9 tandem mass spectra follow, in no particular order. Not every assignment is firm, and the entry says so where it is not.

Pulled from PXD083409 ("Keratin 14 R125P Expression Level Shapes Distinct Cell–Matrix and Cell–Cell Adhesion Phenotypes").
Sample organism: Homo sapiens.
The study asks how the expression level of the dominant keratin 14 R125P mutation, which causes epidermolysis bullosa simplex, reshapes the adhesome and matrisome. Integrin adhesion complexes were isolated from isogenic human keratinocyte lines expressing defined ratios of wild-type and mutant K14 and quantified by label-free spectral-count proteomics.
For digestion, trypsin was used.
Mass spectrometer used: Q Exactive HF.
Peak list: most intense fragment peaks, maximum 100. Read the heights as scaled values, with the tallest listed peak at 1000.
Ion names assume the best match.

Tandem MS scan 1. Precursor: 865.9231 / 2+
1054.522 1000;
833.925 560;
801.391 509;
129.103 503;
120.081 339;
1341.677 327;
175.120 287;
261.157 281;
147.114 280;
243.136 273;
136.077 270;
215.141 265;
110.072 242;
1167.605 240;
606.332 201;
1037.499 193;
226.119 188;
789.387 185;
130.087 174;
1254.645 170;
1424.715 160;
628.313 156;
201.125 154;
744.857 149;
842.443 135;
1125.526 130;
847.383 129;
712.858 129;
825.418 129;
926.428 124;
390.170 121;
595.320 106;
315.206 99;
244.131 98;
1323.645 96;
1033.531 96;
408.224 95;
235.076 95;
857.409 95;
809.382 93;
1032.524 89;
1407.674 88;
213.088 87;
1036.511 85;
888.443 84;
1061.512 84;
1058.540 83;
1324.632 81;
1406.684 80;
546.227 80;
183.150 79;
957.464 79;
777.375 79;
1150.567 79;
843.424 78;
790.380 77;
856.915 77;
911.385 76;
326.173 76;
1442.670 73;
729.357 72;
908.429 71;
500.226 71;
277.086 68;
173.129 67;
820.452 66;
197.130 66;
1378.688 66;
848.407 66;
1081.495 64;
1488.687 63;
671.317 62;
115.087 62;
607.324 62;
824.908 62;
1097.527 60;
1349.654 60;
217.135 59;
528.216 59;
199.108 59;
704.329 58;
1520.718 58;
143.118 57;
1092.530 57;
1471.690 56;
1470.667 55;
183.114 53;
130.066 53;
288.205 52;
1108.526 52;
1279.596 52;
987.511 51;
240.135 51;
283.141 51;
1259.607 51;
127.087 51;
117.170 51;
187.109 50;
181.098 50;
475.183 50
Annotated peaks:
y1	147.114
y2	261.157
y3	408.224
y5	606.332
y7	820.452
y8	957.464
y9	1054.522
y10	1167.605
y11	1254.645
y12	1341.677
y13	1488.687
y13^2+	744.857
y14^2+	809.382
b2	243.136
b3	390.170
b8	911.385
b10	1125.526
b13	1470.667
y1-H2O	129.103
y1-NH3	130.087
y2-NH3	244.131
y9-H2O	1036.511
y9-NH3	1037.499
y10-NH3	1150.567
y12-H2O	1323.645
y12-NH3	1324.632
y13-CH4SO	1424.715
y13-NH3	1471.690
y13-CH4SO^2+	712.858
y14-CH4SO^2+	777.375
b3-CH4SO	326.173
b5-H2O	546.227
b8-CH4SO	847.383
b10-CH4SO	1061.512
b13-CH4SO	1406.684
a2	215.141
a10	1097.527
p-CH4SO^2+	833.925
p-H2O^2+	856.915
p-NH3^2+	857.409
int. SL-CO	173.129
int. TP-H2O	181.098
int. SL-H2O	183.114
int. TP	199.108
int. SL	201.125
int. M[+15.9949]S	235.076
int. EM[+15.9949]	277.086
immonium F	120.081
Proposed sequence: LEM[+15.9949]SSLPDLTPTFNK with a sodium ion in place of a proton (+21.982 Da); the site is not settled
Estimated probability: 90%
Protein match: Laminin subunit beta-3 (LAMB3, Q13751)
Precursor neutral mass: 1729.832 Da

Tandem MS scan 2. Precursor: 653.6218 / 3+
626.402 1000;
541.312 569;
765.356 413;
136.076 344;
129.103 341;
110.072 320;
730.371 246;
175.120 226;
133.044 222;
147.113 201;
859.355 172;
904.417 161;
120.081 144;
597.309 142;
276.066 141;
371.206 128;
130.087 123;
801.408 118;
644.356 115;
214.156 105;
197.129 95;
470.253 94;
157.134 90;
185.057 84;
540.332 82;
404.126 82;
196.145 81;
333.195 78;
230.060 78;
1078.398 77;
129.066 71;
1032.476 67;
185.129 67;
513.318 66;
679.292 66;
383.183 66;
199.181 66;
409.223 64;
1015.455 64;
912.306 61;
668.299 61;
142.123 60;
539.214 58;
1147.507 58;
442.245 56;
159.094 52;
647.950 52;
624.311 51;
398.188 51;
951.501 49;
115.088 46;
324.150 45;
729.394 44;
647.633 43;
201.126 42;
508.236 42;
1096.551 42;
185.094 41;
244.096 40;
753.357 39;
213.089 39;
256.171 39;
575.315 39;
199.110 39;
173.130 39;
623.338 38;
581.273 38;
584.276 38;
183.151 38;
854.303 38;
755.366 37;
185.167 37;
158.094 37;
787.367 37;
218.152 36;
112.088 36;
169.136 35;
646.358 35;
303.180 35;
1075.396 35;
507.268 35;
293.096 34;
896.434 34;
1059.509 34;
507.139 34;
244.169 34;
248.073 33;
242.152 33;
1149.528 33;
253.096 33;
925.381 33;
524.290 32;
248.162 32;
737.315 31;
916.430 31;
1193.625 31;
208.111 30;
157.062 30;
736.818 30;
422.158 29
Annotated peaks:
y1	175.120
y3	409.223
y5	581.273
y6	668.299
y7	765.356
y7^2+	383.183
y11	1149.528
y13^2+	679.292
y14^2+	736.818
y17^2+	859.355
b2	242.152
y1-NH3	158.094
b6-H2O	584.276
b11-NH3	1078.398
a2	214.156
p-NH3^3+	647.950
immonium R-NH3	112.088
immonium F	120.081
y14^2+ iso1	737.315
Proposed sequence: QISGTDGEGNNVPSGDFSR with a sodium ion in place of a proton (+21.982 Da) (unlocalised)
Estimated probability: 90%
Protein match: Laminin subunit alpha-3 (LAMA3, Q16787)
Precursor neutral mass: 1957.844 Da

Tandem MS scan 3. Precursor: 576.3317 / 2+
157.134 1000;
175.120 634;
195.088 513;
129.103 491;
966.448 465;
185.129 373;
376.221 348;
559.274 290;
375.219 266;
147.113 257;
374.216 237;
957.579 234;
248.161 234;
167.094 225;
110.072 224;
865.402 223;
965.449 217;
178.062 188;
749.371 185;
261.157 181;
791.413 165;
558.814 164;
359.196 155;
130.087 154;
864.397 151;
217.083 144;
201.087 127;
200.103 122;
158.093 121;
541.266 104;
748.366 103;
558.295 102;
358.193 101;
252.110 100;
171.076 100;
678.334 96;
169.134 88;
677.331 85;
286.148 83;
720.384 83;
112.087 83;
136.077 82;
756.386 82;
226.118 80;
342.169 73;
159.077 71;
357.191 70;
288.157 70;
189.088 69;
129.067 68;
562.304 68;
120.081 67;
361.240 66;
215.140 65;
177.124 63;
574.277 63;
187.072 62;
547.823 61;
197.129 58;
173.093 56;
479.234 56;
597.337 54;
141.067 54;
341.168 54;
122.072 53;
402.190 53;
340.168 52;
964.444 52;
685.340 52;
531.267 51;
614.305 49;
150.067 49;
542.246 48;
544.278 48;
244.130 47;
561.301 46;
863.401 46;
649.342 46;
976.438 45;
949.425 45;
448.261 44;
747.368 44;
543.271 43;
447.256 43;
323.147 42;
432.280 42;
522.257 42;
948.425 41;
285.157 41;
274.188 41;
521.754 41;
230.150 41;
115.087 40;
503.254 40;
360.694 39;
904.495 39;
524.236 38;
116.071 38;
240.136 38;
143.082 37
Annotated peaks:
y1	147.113
y2	248.161
y3	361.240
y4	432.280
y10	957.579
y11^2+	547.823
b2	195.088
b3	252.110
b4	323.147
b5	479.234
b7	649.342
b8	720.384
b8^2+	360.694
b9	791.413
b10	904.495
y1-H2O	129.103
y1-NH3	130.087
y2-H2O	230.150
a2	167.094
int. GAK[+27.9949]	285.157
immonium H	110.072
Proposed sequence: GHGAK[+27.9949]VAAALTK
Estimated probability: 90%
Modifications: formylation on K5
Monoisotopic mass: 1150.6459 Da
Cleavages seen: 10 of 11
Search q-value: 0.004
Protein match: Hemoglobin subunit alpha (HBA, P01966)
Precursor neutral mass: 1150.649 Da

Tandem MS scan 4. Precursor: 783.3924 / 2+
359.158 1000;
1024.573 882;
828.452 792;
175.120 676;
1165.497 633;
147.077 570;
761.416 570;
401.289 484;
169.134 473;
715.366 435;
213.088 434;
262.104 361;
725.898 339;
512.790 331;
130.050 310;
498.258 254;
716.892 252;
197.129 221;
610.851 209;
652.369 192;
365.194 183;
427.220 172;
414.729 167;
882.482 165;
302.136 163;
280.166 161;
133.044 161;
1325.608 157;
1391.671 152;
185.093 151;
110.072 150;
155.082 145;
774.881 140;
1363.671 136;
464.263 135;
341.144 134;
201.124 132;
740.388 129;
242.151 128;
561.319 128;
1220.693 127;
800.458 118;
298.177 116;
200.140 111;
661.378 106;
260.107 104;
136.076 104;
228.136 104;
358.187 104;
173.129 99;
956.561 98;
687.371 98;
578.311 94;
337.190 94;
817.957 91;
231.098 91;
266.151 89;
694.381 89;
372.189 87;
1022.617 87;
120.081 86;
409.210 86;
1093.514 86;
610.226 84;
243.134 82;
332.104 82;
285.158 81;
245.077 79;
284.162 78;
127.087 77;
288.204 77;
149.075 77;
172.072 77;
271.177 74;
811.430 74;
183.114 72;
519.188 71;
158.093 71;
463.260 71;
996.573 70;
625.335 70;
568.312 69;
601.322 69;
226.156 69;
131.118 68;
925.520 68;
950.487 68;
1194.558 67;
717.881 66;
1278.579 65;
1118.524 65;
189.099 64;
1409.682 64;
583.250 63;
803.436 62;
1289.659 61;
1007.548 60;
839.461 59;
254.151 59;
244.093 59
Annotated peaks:
y1	175.120
y2	288.204
y3	401.289
y8	956.561
b2	260.107
b5	610.226
b10	1165.497
b11	1278.579
b12	1391.671
y1-NH3	158.093
y2-NH3	271.177
y11-NH3	1289.659
a12	1363.671
p-NH3^2+	774.881
Proposed sequence: MQQAEQALQDILR plus a sodium ion in place of a proton (+21.982 Da), site not determined
Estimated probability: 90%
Protein match: Laminin subunit gamma-2 (LAMC2, Q13753)
Precursor neutral mass: 1564.770 Da

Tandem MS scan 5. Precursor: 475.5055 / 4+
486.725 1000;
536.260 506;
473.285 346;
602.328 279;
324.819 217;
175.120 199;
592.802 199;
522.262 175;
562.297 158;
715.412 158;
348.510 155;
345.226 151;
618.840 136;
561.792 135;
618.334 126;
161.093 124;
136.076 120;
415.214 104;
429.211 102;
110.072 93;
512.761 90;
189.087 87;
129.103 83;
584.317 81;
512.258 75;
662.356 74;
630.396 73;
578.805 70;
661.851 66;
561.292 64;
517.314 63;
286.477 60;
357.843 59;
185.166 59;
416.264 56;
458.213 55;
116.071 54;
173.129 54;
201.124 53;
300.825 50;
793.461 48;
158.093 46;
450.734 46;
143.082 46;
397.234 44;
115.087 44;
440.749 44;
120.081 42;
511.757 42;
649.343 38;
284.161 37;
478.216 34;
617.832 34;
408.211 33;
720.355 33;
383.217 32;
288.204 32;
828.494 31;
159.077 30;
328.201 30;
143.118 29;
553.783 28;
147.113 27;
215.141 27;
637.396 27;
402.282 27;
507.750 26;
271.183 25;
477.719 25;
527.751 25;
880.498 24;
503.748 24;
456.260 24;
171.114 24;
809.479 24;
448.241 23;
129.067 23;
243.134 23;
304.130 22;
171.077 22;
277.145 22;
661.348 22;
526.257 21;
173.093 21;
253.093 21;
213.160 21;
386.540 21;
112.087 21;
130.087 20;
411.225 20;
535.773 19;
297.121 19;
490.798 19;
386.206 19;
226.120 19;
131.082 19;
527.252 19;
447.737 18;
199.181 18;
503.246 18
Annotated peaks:
y1	175.120
y2	288.204
y3	345.226
y4	416.264
y5	473.285
y6	602.328
y7	715.412
y8	828.494
y11^2+	618.840
b4	408.211
b8^2+	429.211
b8^3+	286.477
b9^2+	486.725
b9^3+	324.819
b10^2+	536.260
b10^3+	357.843
b11^2+	592.802
b12^2+	649.343
y1-NH3	158.093
y3-NH3	328.201
y5-NH3	456.260
y6-H2O	584.317
b9-H2O^2+	477.719
b9-NH3^2+	478.216
b10-H2O^2+	527.252
b10-NH3^2+	527.751
int. GA	129.067
int. SA-CO	131.082
int. GL-CO	143.118
int. SA	159.077
int. GL	171.114
int. VI-CO	185.166
int. VI	213.160
int. LE-CO	215.141
int. LE	243.134
int. GRHP	448.241
immonium H	110.072
immonium R-NH3	112.087
Proposed sequence: GGRHPSAH[+57.0215]DVILEGAGLR
Estimated probability: 60%
Lower-ranked matches: GGRH[+57.0215]PSAHDVILEGAGLR (5%); other (35%)
Precursor neutral mass: 1897.993 Da

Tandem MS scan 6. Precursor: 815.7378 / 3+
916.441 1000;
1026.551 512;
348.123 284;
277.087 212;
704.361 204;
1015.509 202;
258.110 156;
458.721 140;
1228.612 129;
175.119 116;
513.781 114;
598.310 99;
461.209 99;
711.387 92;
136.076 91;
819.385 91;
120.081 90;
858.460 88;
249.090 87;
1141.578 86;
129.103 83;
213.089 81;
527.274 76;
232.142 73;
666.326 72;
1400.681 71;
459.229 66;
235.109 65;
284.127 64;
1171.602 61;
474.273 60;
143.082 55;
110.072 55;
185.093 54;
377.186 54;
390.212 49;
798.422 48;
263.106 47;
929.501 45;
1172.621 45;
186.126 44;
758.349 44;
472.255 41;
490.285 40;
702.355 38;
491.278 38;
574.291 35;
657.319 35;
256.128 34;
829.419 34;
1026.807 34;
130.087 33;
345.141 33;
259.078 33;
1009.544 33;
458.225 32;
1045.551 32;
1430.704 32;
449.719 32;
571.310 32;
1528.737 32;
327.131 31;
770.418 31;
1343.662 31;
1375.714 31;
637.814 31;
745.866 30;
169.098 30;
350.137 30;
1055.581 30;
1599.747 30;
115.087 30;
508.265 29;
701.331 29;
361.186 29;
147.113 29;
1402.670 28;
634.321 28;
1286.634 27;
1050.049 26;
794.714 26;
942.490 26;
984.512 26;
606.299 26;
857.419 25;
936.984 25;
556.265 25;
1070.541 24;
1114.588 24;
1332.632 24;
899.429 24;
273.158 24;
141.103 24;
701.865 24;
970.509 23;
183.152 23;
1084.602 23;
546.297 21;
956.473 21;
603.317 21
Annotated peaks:
y1	175.119
y2	232.142
y3	361.186
y4	474.273
y5	603.317
y6	704.361
y7	819.385
y8	916.441
y8^2+	458.721
y9	1015.509
y9^2+	508.265
y10	1114.588
y11	1171.602
y12	1286.634
y13	1343.662
y14	1400.681
y15	1528.737
y16	1599.747
b2	277.087
b3	348.123
b4	461.209
b5	574.291
b9	1045.551
b12^2+	637.814
b13^2+	666.326
b14	1430.704
y8-NH3	899.429
y8-H2O^2+	449.719
y19-NH3^2+	984.512
b2-CH4SO	213.089
b2-H2O	259.078
b3-CH4SO	284.127
b7-NH3	829.419
b11-H2O	1141.578
b13-H2O^2+	657.319
a2	249.090
a5	546.297
int. SK[+57.0215]	273.158
int. SK[+57.0215]AQ	472.255
int. PDTEL	556.265
Proposed sequence: M[+15.9949]EALISK[+57.0215]AQGGDGVVPDTELEGR
Estimated probability: 70%
Lower-ranked matches: other (30%)
Precursor neutral mass: 2444.192 Da

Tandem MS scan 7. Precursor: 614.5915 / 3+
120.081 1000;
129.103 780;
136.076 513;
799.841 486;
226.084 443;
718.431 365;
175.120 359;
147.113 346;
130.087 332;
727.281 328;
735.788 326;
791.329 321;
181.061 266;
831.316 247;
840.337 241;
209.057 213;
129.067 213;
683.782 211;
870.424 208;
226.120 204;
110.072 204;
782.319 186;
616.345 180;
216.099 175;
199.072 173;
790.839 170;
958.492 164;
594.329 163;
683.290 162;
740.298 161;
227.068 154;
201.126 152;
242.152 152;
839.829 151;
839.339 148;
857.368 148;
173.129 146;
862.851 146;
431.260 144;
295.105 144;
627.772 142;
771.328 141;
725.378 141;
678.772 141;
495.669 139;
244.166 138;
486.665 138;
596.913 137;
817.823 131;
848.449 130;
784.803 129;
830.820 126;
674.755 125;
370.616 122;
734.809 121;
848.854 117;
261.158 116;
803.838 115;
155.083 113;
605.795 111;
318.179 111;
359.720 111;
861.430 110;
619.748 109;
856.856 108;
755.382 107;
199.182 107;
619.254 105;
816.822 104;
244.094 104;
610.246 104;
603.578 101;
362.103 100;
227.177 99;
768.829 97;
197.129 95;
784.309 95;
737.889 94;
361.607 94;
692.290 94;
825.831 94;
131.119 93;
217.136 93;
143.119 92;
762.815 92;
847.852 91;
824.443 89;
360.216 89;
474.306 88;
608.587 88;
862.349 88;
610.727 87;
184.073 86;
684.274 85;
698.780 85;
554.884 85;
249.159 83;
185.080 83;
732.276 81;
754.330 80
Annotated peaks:
y1	147.113
y2	261.158
y3	318.179
y4	431.260
y5	594.329
y6	725.378
y7	824.443
y11^2+	692.290
y13^2+	771.328
y14^2+	799.841
y15^2+	856.856
b2	244.094
y1-H2O	129.103
y1-NH3	130.087
y11-H2O^2+	683.290
y11-NH3^2+	683.782
y13-NH3^2+	762.815
y14-H2O^2+	790.839
y14-NH3^2+	791.329
y15-H2O^2+	847.852
b2-H2O	226.084
b2-NH3	227.068
a2	216.099
p-H2O^3+	608.587
immonium F	120.081
immonium Y	136.076
Proposed sequence: ENGGTENMFVMYLGNK and a calcium ion in place of two protons (+37.947 Da), position not fixed by the fragments
Estimated probability: 90%
Protein match: Laminin subunit alpha-3 (LAMA3, Q16787)
Precursor neutral mass: 1840.753 Da

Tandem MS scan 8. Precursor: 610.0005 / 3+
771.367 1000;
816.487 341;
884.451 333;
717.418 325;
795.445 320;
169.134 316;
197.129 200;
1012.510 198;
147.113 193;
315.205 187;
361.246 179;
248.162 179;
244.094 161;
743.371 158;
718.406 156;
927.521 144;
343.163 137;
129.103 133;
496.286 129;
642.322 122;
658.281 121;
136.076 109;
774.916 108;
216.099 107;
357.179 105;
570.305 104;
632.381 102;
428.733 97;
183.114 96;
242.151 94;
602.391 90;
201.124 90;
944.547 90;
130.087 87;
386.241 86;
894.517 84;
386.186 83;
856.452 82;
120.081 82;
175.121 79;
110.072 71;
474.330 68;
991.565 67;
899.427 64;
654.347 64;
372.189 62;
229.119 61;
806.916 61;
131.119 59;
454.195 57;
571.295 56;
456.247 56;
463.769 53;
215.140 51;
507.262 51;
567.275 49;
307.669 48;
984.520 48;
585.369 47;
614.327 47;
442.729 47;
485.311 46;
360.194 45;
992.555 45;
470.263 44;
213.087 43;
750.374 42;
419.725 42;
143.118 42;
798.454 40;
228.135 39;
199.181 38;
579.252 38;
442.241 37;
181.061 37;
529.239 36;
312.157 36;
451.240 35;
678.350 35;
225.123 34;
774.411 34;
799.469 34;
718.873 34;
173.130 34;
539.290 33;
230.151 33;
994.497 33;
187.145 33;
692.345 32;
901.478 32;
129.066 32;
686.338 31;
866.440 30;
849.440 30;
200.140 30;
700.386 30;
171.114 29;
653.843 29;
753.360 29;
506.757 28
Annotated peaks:
y1	147.113
y2	248.162
y3	361.246
y4	474.330
y5	602.391
y6	717.418
y7	816.487
y8	944.547
b2	171.114
b4	442.241
b6	642.322
b7	771.367
b7^2+	386.186
b8	884.451
b8^2+	442.729
b9	1012.510
b9^2+	506.757
y1-H2O	129.103
y1-NH3	130.087
y2-H2O	230.151
y5-NH3	585.369
y6-NH3	700.386
y8-NH3	927.521
y8-H2O^2+	463.769
y15-NH3^2+	849.440
b7-H2O	753.360
b8-H2O	866.440
b9-H2O	994.497
a2	143.118
a6	614.327
a7	743.371
a8	856.452
a9	984.520
int. LT-CO	187.145
int. LT-H2O	197.129
int. QV-CO	200.140
int. LT	215.140
int. DQ-CO	216.099
int. QV	228.135
int. LQ	242.151
int. DQ	244.094
int. QVD	343.163
int. DQI	357.179
int. LQVD	456.247
int. ELQV	470.263
Proposed sequence: LGDREAELQVDQILTK
Estimated probability: 99%
Modifications: none
Monoisotopic mass: 1826.9738 Da
Cleavages seen: 12 of 15
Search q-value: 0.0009
Protein match: Laminin subunit alpha-3 (LAMA3, Q16787)
Precursor neutral mass: 1826.980 Da

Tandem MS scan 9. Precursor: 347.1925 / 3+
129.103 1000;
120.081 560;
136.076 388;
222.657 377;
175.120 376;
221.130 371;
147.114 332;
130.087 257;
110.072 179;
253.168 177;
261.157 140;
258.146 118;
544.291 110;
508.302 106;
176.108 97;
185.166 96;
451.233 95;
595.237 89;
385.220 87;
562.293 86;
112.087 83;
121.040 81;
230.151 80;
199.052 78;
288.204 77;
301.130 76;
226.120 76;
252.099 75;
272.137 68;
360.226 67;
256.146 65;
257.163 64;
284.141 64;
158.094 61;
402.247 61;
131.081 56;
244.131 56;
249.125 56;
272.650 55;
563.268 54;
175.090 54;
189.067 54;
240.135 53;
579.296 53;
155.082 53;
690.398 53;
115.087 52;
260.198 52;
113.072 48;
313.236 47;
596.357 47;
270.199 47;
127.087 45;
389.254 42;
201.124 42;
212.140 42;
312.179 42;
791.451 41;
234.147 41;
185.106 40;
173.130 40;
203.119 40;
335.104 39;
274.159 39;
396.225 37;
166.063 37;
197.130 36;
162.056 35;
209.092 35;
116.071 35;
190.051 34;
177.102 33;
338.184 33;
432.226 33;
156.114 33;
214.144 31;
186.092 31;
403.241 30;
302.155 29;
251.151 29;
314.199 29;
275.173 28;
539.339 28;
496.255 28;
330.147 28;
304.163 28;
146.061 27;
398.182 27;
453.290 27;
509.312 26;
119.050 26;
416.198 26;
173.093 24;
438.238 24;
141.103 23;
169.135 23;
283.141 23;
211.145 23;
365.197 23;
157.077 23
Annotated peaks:
y1	147.114
y2	261.157
y2^2+	131.081
y3	360.226
y5	690.398
y6	791.451
y6^2+	396.225
b2	249.125
y1-H2O	129.103
y1-NH3	130.087
y2-NH3	244.131
y4-H2O	544.291
a2	221.130
int. W[+15.9949]VN	416.198
int. TKW[+15.9949]	432.226
int. FTKW[+15.9949]	579.296
immonium F	120.081
Proposed sequence: TFTKW[+15.9949]VNK
Estimated probability: 75%
Lower-ranked matches: other (25%)
Precursor neutral mass: 1038.556 Da